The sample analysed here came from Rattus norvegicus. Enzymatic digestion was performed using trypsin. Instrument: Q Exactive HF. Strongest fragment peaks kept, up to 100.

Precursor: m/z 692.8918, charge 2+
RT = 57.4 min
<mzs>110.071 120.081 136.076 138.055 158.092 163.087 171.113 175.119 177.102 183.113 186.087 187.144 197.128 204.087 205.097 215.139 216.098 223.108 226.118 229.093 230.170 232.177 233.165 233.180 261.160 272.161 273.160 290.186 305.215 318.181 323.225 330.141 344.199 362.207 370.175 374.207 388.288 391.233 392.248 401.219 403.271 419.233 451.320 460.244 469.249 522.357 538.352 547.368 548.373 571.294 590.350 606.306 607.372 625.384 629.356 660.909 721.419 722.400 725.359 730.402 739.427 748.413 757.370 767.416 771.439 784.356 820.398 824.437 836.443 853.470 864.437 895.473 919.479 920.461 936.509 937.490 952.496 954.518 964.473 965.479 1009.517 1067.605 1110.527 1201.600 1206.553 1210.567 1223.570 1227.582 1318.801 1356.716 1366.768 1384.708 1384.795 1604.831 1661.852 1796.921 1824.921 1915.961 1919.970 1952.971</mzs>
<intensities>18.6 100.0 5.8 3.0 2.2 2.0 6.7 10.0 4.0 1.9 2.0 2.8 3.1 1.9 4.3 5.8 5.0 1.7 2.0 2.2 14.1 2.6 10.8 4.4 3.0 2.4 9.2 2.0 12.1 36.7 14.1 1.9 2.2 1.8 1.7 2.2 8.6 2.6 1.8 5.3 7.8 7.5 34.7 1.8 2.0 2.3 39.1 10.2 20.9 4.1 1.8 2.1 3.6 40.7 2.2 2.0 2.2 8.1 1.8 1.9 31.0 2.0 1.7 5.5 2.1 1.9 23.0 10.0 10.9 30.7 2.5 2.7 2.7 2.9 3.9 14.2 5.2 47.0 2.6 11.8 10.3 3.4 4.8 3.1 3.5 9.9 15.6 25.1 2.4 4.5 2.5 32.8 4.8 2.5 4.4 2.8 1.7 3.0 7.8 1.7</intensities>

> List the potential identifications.
LGFITNNSSK[TMTpro]
Match confidence: 99%

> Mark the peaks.
120.08 imm F, 954.52 y6, 625.38 y3, 538.35 y2, 318.18 b3, 451.32 y1, 739.43 y4, 853.47 y5, 937.49 y6-NH3, 305.22 whole tag, 836.44 y5-NH3, 233.17 internal-FI-CO, 722.40 y4-NH3, 171.11 b2, 215.14 internal-IT, 216.10 internal-TN, 205.10 internal-GF, 177.10 internal-GF-CO, 936.51 y6-H2O, 607.37 y3-H2O, 1067.61 y7, 197.13 internal-IT-H2O, 261.16 internal-FI, 187.14 internal-IT-CO, 229.09 internal-NN, 721.42 y4-H2O, 344.20 internal-FIT-H2O, 290.19 a3, 469.25 y6-NH3^2, 330.14 internal-TNN, 362.21 internal-FIT

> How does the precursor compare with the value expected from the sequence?
The expected m/z is 692.8914, making the error +0.6 ppm.